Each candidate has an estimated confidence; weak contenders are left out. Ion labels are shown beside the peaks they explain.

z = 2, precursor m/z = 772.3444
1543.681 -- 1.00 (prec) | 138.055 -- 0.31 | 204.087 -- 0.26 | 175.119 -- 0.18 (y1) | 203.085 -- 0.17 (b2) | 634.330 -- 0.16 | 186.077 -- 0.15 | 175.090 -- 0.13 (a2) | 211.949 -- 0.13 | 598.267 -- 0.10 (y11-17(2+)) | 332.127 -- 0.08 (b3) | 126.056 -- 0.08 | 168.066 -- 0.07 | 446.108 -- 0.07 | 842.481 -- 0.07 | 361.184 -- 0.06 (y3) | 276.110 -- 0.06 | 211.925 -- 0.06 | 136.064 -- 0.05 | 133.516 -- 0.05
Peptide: MAESGTASEYRGER, 90%
PTMs: none | Mass error: +0.6 ppm | Source protein: ATP-dependent helicase/deoxyribonuclease subunit B (addB, P23477) | Location: 143-156 | Organism: Bacillus subtilis | Observed mass: 1542.674 Da | Stretches of unproven order: M1-A2, S4-R11, G12-E13

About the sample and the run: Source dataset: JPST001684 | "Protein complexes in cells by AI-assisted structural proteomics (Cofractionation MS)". The sample originates from Bacillus subtilis subsp. subtilis str. 168. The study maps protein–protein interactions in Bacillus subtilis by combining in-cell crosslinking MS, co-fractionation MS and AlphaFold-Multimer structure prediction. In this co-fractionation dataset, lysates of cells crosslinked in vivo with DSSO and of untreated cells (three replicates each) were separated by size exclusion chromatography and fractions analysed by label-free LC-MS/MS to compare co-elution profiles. Sample details: strain: 168. Digest: trypsin. Mass spectrometer: Q Exactive.